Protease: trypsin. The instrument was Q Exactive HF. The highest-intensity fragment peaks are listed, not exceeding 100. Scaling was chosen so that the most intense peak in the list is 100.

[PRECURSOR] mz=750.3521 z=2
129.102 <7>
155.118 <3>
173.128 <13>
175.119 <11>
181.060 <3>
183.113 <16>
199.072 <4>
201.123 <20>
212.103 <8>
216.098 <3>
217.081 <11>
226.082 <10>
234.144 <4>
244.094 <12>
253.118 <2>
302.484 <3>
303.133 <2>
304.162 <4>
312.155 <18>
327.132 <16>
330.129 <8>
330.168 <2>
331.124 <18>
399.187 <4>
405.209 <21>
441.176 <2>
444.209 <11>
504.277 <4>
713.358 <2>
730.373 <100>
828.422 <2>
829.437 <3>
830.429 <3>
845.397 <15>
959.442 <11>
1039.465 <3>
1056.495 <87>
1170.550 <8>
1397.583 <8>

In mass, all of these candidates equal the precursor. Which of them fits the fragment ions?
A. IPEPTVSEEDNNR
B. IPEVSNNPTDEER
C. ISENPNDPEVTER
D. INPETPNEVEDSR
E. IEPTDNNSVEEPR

C = ISENPNDPEVTER.

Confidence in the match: near certain
Identified fragments: 730.373 is y6 | 1056.495 is y9 | 405.209 is y3 | 201.123 is b2 | 331.124 is int. SEN | 312.155 is b3-H2O | 183.113 is b2-H2O | 327.132 is int. PND | 845.397 is y7 | 173.128 is a2 | 244.094 is int. EN | 959.442 is y8 | 175.119 is y1 | 444.209 is b4 | 217.081 is int. SE | 226.082 is int. EN-H2O | 212.103 is int. NP | 504.277 is y4 | 199.072 is int. SE-H2O | 304.162 is y2 | 216.098 is int. EN-CO | 1039.465 is y9-NH3 | 330.168 is b3